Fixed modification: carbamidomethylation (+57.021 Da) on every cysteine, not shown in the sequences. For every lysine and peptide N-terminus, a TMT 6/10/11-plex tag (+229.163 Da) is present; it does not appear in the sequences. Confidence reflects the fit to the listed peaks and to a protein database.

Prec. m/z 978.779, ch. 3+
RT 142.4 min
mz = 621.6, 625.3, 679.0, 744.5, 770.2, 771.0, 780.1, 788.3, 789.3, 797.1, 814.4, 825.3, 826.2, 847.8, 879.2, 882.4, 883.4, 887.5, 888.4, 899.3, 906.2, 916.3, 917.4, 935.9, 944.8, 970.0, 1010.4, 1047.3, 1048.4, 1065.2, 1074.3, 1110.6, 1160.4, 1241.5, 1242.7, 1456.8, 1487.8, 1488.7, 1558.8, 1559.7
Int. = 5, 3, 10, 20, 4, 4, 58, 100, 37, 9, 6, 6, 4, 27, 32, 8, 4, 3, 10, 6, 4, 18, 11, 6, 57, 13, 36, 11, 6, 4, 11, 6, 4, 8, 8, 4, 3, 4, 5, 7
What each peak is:
788.3  y8
780.1  b12 2+
944.8  b15 2+
789.3  y8 isotope
1010.4  b16 2+
879.2  b14-H2O 2+
847.8  y16 2+
744.5  b11 2+
916.3  y9
1074.3  b17 2+ or y20-H2O 2+
1047.3  y10
917.4  y9 isotope
679.0  b10 2+
882.4  b6
1241.5  b9
899.3  y9-NH3
1048.4  y10 isotope
1110.6  b8
814.4  b13-H2O 2+
1558.8  b12
1160.4  y11
771.0  b12-H2O 2+
883.4  b6 isotope
1487.8  b11
625.3  b3
What it could be:
1. M[+15.9949]FTSGIDLMDMASELMQPSGDDAAR | 0.90
Mods: oxidation on M1
Monoisotopic mass: 2933.3118 Da
Explained intensity: 84%
Cleavages seen: 11 of 24
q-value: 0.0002
Organism: Mus musculus
Observed mass: 2933.315 Da

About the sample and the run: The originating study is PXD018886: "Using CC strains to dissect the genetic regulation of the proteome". Source organism: Mus musculus. Digest: trypsin. Note that the data were acquired on Orbitrap Fusion Lumos with CID fragmentation. Fragment masses are of low resolution, good to about 0.5 m/z.